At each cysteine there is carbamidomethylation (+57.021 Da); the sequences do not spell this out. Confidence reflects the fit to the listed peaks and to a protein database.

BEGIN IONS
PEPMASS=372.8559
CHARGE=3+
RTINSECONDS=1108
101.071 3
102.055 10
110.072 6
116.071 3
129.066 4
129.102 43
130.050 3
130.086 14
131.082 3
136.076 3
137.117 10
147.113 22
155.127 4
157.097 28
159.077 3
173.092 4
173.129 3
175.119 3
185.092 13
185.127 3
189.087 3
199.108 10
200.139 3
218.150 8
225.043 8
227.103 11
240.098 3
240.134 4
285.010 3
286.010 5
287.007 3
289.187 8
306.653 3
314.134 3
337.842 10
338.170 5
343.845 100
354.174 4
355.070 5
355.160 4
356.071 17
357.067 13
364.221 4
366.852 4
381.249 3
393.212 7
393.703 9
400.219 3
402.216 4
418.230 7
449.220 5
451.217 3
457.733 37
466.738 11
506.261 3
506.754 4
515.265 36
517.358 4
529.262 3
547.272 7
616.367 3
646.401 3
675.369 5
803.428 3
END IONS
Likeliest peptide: SPEQKEEAAK (confident, 99%)
Modifications: none; Chemical formula: C46H77N13O19; Theoretical neutral mass: 1115.5459 Da; Mass error: +0.0 ppm; Matched intensity: 72%; Protein: Stalled ribosome sensor GCN1 (GCN1, Q92616); Species: Homo sapiens; Order not shown by the fragments: none
Ion assignments: y1 147.11; y2 218.15; y3 289.19; y4 418.23; y5 547.27; y6 675.37; y7 803.43; y7^2+ 402.22; y8^2+ 466.74; y9^2+ 515.27; y9^3+ 343.85; b2 185.09; b3 314.13; y1-18 129.10; y1-17 130.09; y2-18 200.14; y4-18 400.22; y5-18 529.26; y7-18^2+ 393.21; y7-17^2+ 393.70; y8-18^2+ 457.73; y9-18^2+ 506.26; y9-17^2+ 506.75; a2 157.10; p-18^3+ 366.85; PE-28 internal 199.11; PE internal 227.10; PEQ internal 355.16; imm(Q) 101.07; imm(E) 102.06

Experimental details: Sample species: Homo sapiens. Sample conditions: material: cells; strain: 143B.TK- and its rho0 derivative (mixed); method: SILAC labelling, Q Exactive; silac mix: rho0 cells versus parental 143B.TK- cells. Acquired with HCD fragmentation.